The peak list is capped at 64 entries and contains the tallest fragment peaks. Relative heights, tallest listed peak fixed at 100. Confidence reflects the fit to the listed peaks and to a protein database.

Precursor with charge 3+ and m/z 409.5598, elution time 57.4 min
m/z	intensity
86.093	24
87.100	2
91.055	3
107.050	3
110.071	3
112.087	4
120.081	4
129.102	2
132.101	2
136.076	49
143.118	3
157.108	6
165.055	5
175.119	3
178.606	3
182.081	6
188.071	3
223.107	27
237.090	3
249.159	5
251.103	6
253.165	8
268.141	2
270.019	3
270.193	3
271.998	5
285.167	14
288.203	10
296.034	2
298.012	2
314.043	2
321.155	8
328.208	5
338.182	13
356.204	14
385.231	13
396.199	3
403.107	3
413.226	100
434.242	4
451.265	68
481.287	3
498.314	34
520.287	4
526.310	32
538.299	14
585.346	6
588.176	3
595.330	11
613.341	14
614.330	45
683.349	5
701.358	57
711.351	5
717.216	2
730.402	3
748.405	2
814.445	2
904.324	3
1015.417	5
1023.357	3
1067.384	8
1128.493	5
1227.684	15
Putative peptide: RQAGLSYIRY (confidence 99%)
Modifications: none
Molecular formula: C55H87N17O15
Theoretical neutral mass: 1225.6568 Da
Intensity explained: 76%
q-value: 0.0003
Residues whose order the peaks leave open: R1-Q2
Annotated peaks:
182.081	y1
338.182	y2
451.265	y3
614.330	y4
701.358	y5
814.445	y6
285.167	b2
356.204	b3
178.606	b3^2+
413.226	b4
526.310	b5
613.341	b6
321.155	y2-17
434.242	y3-17
683.349	y5-18
268.141	b2-17
396.199	b4-17
595.330	b6-18
328.208	a3
385.231	a4
498.314	a5
585.346	a6
223.107	internal-SY-28
251.103	internal-SY
270.193	internal-IR
520.287	internal-SYIR
112.087	imm(R-17)
136.076	imm(Y)

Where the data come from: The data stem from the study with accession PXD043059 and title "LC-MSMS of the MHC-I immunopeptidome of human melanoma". Taxonomy: Homo sapiens. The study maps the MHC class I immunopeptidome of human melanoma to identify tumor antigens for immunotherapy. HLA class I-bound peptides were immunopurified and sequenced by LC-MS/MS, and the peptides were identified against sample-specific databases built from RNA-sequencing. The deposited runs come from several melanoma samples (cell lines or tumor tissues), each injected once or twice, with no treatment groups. The sample: extract: MHC class I immunoprecipitated peptides. Peptides analyzed as is, no protease digest. Instrument | orbitrap.